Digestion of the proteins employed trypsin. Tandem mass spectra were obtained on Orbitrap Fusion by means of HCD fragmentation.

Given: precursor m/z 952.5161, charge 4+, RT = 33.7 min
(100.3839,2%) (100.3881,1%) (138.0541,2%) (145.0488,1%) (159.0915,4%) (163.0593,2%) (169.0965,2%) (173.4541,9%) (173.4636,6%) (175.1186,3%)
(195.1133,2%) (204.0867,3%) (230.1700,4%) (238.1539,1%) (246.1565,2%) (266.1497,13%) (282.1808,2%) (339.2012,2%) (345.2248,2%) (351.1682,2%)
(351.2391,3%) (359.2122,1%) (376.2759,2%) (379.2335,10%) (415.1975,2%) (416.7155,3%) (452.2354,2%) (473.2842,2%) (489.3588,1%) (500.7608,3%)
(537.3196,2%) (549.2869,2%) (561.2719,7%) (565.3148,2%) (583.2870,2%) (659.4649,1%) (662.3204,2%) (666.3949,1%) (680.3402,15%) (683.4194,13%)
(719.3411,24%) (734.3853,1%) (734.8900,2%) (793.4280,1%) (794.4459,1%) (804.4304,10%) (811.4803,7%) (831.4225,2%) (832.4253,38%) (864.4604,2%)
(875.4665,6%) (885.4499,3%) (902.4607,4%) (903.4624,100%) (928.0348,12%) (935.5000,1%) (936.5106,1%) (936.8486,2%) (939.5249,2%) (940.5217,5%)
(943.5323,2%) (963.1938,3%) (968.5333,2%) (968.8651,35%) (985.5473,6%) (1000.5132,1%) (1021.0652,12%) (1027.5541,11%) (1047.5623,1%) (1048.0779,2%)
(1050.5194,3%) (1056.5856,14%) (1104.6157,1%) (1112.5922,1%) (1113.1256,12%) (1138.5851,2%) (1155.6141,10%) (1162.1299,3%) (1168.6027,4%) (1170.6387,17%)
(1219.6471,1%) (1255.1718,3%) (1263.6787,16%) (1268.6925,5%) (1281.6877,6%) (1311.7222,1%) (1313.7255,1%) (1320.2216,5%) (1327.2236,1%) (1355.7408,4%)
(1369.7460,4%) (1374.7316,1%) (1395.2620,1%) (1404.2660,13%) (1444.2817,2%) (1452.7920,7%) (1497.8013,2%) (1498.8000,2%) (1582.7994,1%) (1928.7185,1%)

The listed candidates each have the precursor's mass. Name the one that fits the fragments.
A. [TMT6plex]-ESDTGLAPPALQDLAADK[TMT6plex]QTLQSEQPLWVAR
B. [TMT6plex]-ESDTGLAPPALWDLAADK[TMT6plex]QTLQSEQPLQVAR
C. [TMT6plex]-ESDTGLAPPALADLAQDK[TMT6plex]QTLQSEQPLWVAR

(B)
b and y ions matched: 19 for A, 36 for B and 20 for C.

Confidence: 99%
Assignments:
m/z 175.12: y1
m/z 246.16: y2
m/z 345.22: y3
m/z 473.28: y4
m/z 683.42: y6
m/z 811.48: y7
m/z 940.52: y8
m/z 1027.55: y9
m/z 1155.61: y10
m/z 1268.69: y11
m/z 1369.75: y12
m/z 1497.80: y13
m/z 928.03: y14(2+)
m/z 985.55: y15(2+)
m/z 1021.07: y16(2+)
m/z 1056.59: y17(2+)
m/z 1113.13: y18(2+)
m/z 1170.64: y19(2+)
m/z 1263.68: y20(2+)
m/z 1320.22: y21(2+)
m/z 1355.74: y22(2+)
m/z 1404.27: y23(2+)
m/z 936.51: y23(3+)
m/z 1452.79: y24(2+)
m/z 968.87: y24(3+)
m/z 359.21: b1
m/z 561.27: b3
m/z 662.32: b4
m/z 719.34: b5
m/z 832.43: b6
m/z 903.46: b7
m/z 1000.51: b8
m/z 1168.60: b10
m/z 1281.69: b11
m/z 1582.80: b13
m/z 1219.65: b19(2+)
m/z 666.39: y6-17
m/z 794.45: y7-17
m/z 1138.59: y10-17
m/z 1048.08: y17-17(2+)
m/z 1104.62: y18-17(2+)
m/z 1162.13: y19-17(2+)
m/z 1255.17: y20-17(2+)
m/z 1395.26: y23-18(2+)
m/z 1444.28: y24-17(2+)
m/z 885.45: b7-18
m/z 804.43: a6
m/z 875.47: a7
m/z 169.10: internal AP
m/z 195.11: internal PP
m/z 266.15: internal APP
m/z 282.18: internal LAP
m/z 339.20: internal QPL
m/z 379.23: internal LAPP
m/z 415.20: internal LWD
m/z 565.31: internal PPALW
m/z 583.29: internal PALWD
m/z 680.34: internal PPALWD
m/z 159.09: imm. W
m/z 230.17: whole tag
m/z 936.85: y23(3+)+i
m/z 1498.80: y13+i